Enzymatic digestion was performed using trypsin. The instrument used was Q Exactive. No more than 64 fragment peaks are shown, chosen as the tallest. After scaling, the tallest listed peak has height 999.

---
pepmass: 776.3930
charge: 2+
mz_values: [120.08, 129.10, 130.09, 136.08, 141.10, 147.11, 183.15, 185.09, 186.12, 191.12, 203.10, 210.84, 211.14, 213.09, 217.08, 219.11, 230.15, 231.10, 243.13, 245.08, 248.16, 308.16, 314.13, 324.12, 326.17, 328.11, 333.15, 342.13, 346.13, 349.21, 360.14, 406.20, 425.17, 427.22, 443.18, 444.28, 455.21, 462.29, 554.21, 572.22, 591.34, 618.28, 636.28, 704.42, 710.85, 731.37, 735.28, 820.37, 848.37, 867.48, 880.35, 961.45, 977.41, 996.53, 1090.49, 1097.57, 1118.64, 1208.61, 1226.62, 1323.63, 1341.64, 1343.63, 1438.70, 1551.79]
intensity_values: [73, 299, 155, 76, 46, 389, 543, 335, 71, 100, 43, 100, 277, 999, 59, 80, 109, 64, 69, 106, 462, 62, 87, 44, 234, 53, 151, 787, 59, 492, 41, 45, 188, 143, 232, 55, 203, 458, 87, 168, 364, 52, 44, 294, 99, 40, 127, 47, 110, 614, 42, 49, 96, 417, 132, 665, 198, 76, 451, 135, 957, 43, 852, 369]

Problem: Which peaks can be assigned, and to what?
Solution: y1+ +K 147.11 | y2+ +T 248.16 | y3+ +T 349.21 | y4+ +L 462.29 | y5+ +E 591.34 | y6+ +L 704.42 | y7+ +Y 867.48 | y8+ +E 996.53 | y9+ +T 1097.57 | y10+ +E 1226.62 | y11+ +D 1341.64 | y12+ +P 1438.70 | b2+ +LP 211.14 | b3+ +D 326.17 | b4+ +E 455.21 | b7+ +TEY 848.37 | b8+ +L 961.45 | b9+ +E 1090.49 | y1-H2O+ 129.10 | y1-NH3+ 130.09 | y2-H2O+ 230.15 | y4-H2O+ 444.28 | y10-H2O+ 1208.61 | y11-H2O+ 1323.63 | y12-H2O++ 710.85 | b3-H2O+ 308.16 | a2+ 183.15 | a4+ 427.22 | a7+ 820.37 | precursor+ 1551.79 | PD-CO internal 185.09 | TT internal 203.10 | PD internal 213.09 | DE-CO internal 217.08 | ET internal 231.10 | LE internal 243.13 | DE internal 245.08 | PDE-H2O internal 324.12 | DET-H2O internal 328.11 | PDE internal 342.13 | DET internal 346.13 | ETE internal 360.14 | EYL internal 406.20 | PDET internal 443.18 | PDETE internal 572.22 | PDETEY internal 735.28 | imm(Y) 136.08

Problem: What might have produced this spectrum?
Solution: LPDETEYLELTTK (confidence 0.99)

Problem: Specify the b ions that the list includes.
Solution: b2, b3, b4, b7, b8 and b9.

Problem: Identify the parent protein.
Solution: Methylthioribose-1-phosphate isomerase (mtnA, O31662), residues 26 to 38.